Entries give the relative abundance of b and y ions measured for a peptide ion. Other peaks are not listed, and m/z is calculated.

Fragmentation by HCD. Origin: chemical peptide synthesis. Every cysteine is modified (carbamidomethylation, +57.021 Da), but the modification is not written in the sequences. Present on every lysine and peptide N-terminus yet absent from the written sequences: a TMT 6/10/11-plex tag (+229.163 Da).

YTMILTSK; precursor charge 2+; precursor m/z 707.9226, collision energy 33
376.276, 43% (y1)
393.234, 83% (b1)
463.308, 54% (y2)
494.281, 57% (b2)
564.355, 87% (y3)
625.322, 84% (b3)
677.440, 100% (y4)
738.406, 90% (b4)
790.524, 42% (y5)
851.490, 56% (b5)
921.564, 31% (y6)
952.538, 23% (b6)
1022.612, 55% (y7)
1039.570, 6% (b7)

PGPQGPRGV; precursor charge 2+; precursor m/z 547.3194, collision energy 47
118.086, 9% (y1)
175.108, 8% (y2)
327.223, 3% (b1)
331.209, 3% (y3)
384.244, 100% (b2)
428.262, 22% (y4)
460.269, 7% (b7++)
481.297, 6% (b3)
485.283, 23% (y5)
609.356, 49% (b4)
613.342, 5% (y6)
666.377, 44% (b5)
710.394, 21% (y7)
763.430, 9% (b6)
767.416, 27% (y8)

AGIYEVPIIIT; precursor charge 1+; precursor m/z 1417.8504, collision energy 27
471.313, 4% (b3)
556.370, 3% (y5)
634.376, 5% (b4)
763.419, 30% (b5)
862.487, 100% (b6)
959.540, 3% (b7)
1072.624, 14% (b8)
1185.708, 21% (b9)
1298.792, 20% (b10)